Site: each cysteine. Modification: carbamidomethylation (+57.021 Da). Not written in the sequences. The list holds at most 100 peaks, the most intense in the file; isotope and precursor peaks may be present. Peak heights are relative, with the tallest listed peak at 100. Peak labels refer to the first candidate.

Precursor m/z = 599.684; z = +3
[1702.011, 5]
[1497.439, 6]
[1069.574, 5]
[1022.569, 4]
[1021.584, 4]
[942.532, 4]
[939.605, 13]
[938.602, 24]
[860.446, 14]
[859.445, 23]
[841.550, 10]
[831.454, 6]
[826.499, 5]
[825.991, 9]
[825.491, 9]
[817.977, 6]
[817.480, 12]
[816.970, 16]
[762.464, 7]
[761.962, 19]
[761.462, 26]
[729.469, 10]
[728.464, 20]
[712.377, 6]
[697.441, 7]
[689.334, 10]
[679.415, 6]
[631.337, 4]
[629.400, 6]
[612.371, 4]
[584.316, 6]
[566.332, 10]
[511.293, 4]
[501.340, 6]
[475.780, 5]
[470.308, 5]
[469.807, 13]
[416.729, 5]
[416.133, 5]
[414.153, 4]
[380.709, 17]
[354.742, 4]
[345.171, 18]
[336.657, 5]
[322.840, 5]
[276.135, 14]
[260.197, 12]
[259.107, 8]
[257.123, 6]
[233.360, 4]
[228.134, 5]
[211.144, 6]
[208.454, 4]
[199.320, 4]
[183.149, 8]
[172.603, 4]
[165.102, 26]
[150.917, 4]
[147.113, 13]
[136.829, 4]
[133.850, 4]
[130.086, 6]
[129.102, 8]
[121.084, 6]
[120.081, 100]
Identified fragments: 120.081 -> immonium F, 121.084 -> immonium F 13C, 129.102 -> y1-18, 130.086 -> y1-17, 147.113 -> y1, 183.149 -> int PL-28, 211.144 -> int PL, 228.134 -> int VQ, 257.123 -> int QQ, 259.107 -> b2-17, 260.197 -> y2, 276.135 -> b2, 336.657 -> b5-17^2, 345.171 -> b5^2, 469.807 -> y8^2, 470.308 -> y8^2 13C, 501.340 -> y4, 566.332 -> int PLVQQ, 612.371 -> y5-17, 629.400 -> y5, 679.415 -> int PLVQQI, 689.334 -> b5, 728.464 -> y6, 729.469 -> y6 13C, 761.462 -> y13^2, 761.962 -> y13^2 13C, 762.464 -> y13^2 13C2, 816.970 -> b14-18^2, 825.491 -> y14^2, 825.991 -> y14^2 13C, 826.499 -> y14^2 13C2, 841.550 -> y7, 859.445 -> b7, 860.446 -> b7 13C, 938.602 -> y8, 939.605 -> y8 13C, 1069.574 -> b9
Potential peptides:
* FQEQRVAPLVQQILK	firm, 99%
Formula: C82H137N23O22; Bonds covered: 10 of 14; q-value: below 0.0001; Species: Trichoplusia ni; Order not fixed by the main ion series: E3-R5, V6-A7, Q12-I13

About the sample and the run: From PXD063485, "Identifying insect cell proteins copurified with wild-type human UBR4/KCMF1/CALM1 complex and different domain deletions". Sample origin: Trichoplusia ni. Sample conditions: strain: High Five cells; material: purified recombinant human UBR4/KCMF1/CALM1 complex with copurified insect proteins; extract: HisTrap affinity and size-exclusion purification. Digestion of the proteins employed trypsin. MS/MS on Orbitrap Exploris 480, fragmentation by HCD.